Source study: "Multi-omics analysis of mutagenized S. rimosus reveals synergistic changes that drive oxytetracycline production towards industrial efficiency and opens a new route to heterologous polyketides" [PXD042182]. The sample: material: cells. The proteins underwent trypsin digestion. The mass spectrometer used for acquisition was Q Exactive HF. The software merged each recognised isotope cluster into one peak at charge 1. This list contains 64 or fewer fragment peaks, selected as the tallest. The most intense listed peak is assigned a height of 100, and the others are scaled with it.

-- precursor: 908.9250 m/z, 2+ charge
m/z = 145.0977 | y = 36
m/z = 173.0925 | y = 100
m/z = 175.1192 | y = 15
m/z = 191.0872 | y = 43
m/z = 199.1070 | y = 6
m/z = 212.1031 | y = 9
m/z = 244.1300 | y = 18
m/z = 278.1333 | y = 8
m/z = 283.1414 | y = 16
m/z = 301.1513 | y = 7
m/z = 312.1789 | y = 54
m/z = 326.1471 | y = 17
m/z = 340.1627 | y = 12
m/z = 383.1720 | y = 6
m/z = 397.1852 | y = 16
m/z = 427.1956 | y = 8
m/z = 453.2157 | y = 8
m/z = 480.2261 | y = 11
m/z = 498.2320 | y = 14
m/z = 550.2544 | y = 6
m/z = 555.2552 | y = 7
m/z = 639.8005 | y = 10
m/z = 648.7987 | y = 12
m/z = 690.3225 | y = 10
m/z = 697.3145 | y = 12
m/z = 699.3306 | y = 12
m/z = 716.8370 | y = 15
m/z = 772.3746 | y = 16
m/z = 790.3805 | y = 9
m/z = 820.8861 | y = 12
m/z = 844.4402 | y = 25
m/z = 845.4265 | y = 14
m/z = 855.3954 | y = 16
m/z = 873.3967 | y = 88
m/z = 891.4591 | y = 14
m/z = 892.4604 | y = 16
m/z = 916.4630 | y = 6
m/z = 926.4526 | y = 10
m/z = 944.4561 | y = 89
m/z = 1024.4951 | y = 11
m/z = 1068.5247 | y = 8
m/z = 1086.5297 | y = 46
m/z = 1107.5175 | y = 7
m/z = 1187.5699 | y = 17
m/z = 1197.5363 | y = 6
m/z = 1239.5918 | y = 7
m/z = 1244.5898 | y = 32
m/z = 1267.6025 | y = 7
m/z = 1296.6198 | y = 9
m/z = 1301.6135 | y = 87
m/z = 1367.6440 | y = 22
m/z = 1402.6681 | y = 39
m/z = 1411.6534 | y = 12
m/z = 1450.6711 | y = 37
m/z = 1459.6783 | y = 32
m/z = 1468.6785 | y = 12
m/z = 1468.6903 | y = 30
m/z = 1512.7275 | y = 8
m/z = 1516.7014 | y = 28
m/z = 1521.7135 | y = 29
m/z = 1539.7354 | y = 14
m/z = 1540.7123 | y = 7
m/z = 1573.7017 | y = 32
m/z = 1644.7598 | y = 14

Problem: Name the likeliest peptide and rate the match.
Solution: TAAGGGTGGTGRPPEGSGATAS 0.99

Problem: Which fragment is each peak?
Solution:
* 278.13 = y3
* 873.40 = y10
* 1086.53 = y12
* 1187.57 = y13
* 1244.59 = y14
* 1301.61 = y15
* 1402.67 = y16
* 1459.68 = y17
* 1516.70 = y18
* 1644.76 = y20
* 173.09 = b2
* 244.13 = b3
* 301.15 = b4
* 944.46 = b12
* 1267.60 = b15
* 1411.65 = b17
* 1468.68 = b18
* 820.89 = b20 2+
* 283.14 = b4-H2O
* 340.16 = b5-H2O
* 397.19 = b6-H2O
* 498.23 = b7-H2O
* 555.26 = b8-H2O
* 926.45 = b12-H2O
* 1450.67 = b18-H2O
* 1521.71 = b19-H2O
* 145.10 = a2
* 916.46 = a12

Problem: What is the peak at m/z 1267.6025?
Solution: m/z 1267.6025 is assigned as b15, that is, the first 15 residues (TAAGGGTGGTGRPPE), charge 1+.

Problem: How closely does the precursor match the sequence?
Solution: +0.4 ppm, based on a calculated m/z of 908.9246.

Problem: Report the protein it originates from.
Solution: Inner membrane protein YhjD (yhjD, A0ABY3Z0B7), residues 308 to 329.

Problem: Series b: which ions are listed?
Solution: b2, b3, b4, b12, b15, b17, b18 and b20.